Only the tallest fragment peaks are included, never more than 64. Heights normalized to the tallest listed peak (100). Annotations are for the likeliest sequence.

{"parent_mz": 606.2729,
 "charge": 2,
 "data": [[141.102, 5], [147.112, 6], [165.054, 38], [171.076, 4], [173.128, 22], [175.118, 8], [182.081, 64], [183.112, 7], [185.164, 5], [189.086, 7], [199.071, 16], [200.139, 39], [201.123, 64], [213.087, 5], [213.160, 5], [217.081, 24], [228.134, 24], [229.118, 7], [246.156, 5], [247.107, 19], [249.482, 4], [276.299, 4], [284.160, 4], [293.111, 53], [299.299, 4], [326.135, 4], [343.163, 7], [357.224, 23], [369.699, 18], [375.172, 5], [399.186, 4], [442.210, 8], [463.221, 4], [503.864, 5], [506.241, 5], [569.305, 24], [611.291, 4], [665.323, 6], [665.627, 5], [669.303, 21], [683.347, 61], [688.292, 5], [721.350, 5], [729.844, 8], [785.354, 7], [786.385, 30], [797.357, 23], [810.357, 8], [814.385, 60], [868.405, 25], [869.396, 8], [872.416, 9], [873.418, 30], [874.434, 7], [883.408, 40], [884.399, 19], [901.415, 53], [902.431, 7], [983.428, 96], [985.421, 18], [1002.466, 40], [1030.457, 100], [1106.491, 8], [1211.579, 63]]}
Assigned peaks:
182.081	y1
201.123	b2
357.224	b3
569.305	b5
683.347	b6
814.385	b7
901.415	b8
1030.457	b9
293.111	y2-H2O
1106.491	y9-H2O
183.112	b2-H2O
797.357	b7-NH3
399.186	b7-NH3++
883.408	b8-H2O
884.399	b8-NH3
442.210	b8-H2O++
173.128	a2
873.418	a8
1002.466	a9
189.086	internal SE-CO
199.071	internal SE-H2O
213.087	internal PD
217.081	internal SE
Proposed sequence: SIRPDNMSEY (0.99)
Modifications: none | Elemental formula: C50H78N14O19S | Monoisotopic mass: 1210.5288 Da | Error: +2.0 ppm | Matched intensity: 58% | Cleavages seen: 7 of 9 | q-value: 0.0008 | Observed mass: 1210.531 Da

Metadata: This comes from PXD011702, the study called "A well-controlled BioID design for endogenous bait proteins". The analysed material came from Homo sapiens. The sample: strain: HCT116; material: cells; treatment: doxorubicin and biotin; dose: doxorubicin 1 µM; biotin 50 µM; time: 24 h; medium: McCoy's 5A with dialyzed FBS; extract: streptavidin enrichment of biotinylated proteins. Peptides were produced with trypsin as the protease. Spectra were acquired on Q Exactive. Fragments with a clear isotope pattern were recalculated as singly charged ions.